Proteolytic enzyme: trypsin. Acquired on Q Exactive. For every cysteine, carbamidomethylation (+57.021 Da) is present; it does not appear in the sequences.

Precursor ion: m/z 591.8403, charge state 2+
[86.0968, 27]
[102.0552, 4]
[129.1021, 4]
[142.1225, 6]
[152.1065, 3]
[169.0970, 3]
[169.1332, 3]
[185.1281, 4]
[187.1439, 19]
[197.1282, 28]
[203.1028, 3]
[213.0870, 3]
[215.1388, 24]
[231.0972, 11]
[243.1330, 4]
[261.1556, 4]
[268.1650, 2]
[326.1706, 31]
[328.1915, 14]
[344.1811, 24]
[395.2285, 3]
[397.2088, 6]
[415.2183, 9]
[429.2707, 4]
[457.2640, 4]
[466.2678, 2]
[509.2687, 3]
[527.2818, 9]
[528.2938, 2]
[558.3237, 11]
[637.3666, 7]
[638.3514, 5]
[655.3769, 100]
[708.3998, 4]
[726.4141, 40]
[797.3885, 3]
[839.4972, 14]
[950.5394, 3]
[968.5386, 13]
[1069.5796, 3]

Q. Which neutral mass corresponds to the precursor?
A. (m/z − 1.00728) × 2 = 1181.666 Da.

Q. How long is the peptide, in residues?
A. 11 residues.

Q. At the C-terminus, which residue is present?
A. Lysine (K).

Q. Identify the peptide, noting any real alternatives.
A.
1) LTEIAPPSLNK: high

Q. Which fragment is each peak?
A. 86.10 is immonium L/I; 102.06 is immonium E; 129.10 is y1-H2O; 169.10 is AP internal; 185.13 is IA internal; 187.14 is a2; 197.13 is b2-H2O; 203.10 is TE-CO internal; 213.09 is TE-H2O internal; 215.14 is b2; 231.10 is TE internal; 243.13 is EI internal; 261.16 is y2; 326.17 is b3-H2O; 328.19 is y6++; 344.18 is b3; 395.23 is PPSL internal; 415.22 is TEIA internal; 429.27 is a4; 457.26 is b4; 509.27 is PPSLN internal; 558.32 is y5; 637.37 is y6-H2O; 638.35 is y6-NH3; 655.38 is y6; 708.40 is y7-H2O; 726.41 is y7; 839.50 is y8; 968.54 is y9; 1069.58 is y10

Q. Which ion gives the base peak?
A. m/z 655.3769 is due to y6, that is, the last 6 residues (PPSLNK), charge 1+.

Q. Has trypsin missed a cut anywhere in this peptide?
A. None were missed.

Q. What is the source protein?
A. Probable pyridoxal-dependent aminotransferase (PA5313, Q9HTP1), residues 98 to 108.